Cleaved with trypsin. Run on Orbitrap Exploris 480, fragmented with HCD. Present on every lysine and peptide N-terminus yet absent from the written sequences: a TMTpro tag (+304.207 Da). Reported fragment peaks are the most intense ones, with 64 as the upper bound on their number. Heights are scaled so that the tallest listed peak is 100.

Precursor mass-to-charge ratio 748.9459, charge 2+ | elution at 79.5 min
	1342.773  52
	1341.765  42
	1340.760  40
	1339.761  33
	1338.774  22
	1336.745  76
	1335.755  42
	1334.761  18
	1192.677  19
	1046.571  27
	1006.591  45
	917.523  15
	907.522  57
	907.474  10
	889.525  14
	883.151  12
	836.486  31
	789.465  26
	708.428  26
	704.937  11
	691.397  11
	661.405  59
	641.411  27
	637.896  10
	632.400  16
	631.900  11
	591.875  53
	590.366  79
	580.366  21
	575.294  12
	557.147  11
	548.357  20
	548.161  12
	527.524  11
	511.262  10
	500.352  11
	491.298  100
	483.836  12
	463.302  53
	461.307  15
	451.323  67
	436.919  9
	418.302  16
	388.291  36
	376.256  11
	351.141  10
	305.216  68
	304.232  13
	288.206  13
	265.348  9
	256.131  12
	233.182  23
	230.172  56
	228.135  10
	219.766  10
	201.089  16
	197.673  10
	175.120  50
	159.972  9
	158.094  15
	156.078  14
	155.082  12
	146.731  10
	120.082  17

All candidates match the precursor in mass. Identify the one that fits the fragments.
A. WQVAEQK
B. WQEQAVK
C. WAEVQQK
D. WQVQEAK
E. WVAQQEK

Chosen: E (WVAQQEK).

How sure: almost certain, 99%
Peak assignments: y1 = 451.32, y2 = 580.37, y3 = 708.43, y4 = 836.49, y5 = 907.52, y6 = 1006.59, b1 = 491.30, b2 = 590.37, b3 = 661.41, b4 = 789.47, b5 = 917.52, b6 = 1046.57, y3-NH3 = 691.40, a1 = 463.30, a5 = 889.53, cleaved tag = 305.22